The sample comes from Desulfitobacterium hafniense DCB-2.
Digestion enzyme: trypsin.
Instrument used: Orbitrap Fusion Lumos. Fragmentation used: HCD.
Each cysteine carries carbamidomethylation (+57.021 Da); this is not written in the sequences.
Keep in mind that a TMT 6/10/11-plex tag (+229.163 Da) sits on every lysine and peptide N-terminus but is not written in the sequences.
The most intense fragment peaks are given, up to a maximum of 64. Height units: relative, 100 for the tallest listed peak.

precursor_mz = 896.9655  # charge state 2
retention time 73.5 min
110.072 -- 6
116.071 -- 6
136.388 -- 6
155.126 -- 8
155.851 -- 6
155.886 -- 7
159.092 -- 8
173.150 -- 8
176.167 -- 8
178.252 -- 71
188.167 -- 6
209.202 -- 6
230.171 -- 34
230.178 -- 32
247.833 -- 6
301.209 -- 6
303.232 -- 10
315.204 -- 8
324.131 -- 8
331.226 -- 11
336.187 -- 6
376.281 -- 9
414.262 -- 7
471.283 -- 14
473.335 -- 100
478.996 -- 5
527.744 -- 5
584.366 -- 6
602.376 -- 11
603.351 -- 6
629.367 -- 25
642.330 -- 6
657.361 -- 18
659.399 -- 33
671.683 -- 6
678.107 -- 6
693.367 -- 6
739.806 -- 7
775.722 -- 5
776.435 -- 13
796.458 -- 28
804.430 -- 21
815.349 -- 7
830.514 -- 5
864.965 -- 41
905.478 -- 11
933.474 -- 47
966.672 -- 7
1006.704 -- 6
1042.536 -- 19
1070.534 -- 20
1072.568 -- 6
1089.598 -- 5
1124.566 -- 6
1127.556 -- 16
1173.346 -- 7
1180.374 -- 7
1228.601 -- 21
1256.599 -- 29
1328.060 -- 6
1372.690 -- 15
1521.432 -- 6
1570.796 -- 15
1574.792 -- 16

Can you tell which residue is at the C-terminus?
Lysine, symbol K.

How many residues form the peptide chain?
11 residues.

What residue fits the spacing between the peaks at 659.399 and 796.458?
The match is histidine (H): gap 137.059, residue mass 137.059.

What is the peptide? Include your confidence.
  TM[Oxidation]GWFEHGEPK 98%

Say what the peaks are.
473.34	y2
933.47	b6-CH4SO
864.97	p-CH4SO^2
230.17	whole tag
659.40	y4
1256.60	b9-CH4SO
796.46	y5
804.43	b5-CH4SO
1070.53	b7-CH4SO
657.36	b4-CH4SO
1127.56	b8-CH4SO
471.28	b3-CH4SO
602.38	y3
331.23	b1
303.23	a1
376.28	y1
159.09	W immonium
324.13	internal EHG
414.26	b2-CH4SO
584.37	y3-H2O
110.07	H immonium
1072.57	y7

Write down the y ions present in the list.
y1, y2, y3, y4, y5 and y7.

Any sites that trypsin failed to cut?
Zero.